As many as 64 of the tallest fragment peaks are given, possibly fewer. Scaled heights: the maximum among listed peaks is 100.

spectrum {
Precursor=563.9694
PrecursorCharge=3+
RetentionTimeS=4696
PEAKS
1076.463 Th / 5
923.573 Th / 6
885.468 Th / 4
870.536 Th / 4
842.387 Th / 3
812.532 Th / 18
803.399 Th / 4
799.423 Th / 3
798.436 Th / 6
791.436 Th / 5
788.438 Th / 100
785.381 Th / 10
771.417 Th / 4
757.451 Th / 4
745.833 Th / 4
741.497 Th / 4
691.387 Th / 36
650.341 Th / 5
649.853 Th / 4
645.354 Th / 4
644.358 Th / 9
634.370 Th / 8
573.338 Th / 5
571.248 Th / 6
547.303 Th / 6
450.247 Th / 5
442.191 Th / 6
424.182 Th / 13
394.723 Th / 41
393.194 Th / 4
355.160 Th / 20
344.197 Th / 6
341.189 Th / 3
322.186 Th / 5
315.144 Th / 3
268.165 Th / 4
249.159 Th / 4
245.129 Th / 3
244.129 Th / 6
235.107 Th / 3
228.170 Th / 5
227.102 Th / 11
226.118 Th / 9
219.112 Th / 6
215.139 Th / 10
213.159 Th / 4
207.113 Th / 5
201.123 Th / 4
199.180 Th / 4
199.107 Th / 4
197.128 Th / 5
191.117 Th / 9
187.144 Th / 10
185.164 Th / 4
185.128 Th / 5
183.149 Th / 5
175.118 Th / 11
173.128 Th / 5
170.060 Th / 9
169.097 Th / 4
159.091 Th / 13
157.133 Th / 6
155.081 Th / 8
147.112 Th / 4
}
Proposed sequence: LTFPEQSVPGALQFR, probability 0.99
Calculated monoisotopic mass: 1688.8886 Da; Error: -1.3 ppm; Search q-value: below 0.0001; Protein match: 2'-5'-oligoadenylate synthase 3 (OAS3, Q9Y6K5); Order not shown by the fragments: L1-T2, F3-S7, A11-L12
Identified fragments:
175.118  y1
322.186  y2
450.247  y3
634.370  y5
691.387  y6
788.438  y7
394.723  y7(2+)
215.139  b2
803.399  b7
771.417  y7-17
197.128  b2-18
344.197  b3-18
785.381  b7-18
187.144  a2
155.081  int(PG)
157.133  int(AL-28)
185.128  int(AL)
199.107  int(PE-28)
226.118  int(PGA)
227.102  int(PE)
245.129  int(FP)
355.160  int(PEQ)
442.191  int(PEQS)

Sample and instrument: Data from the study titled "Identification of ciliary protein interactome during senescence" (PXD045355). The sample comes from Homo sapiens. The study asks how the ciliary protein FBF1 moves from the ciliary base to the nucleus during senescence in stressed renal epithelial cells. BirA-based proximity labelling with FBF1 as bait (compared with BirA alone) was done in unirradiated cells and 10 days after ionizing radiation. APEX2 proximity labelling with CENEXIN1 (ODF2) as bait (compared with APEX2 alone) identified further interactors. The sample: strain: RPTEC/TERT1; material: renal proximal tubular epithelial cells; genotype: APEX2 only; extract: streptavidin enrichment of biotinylated proteins. The proteins had been digested by trypsin. The instrument in this experiment was Q Exactive.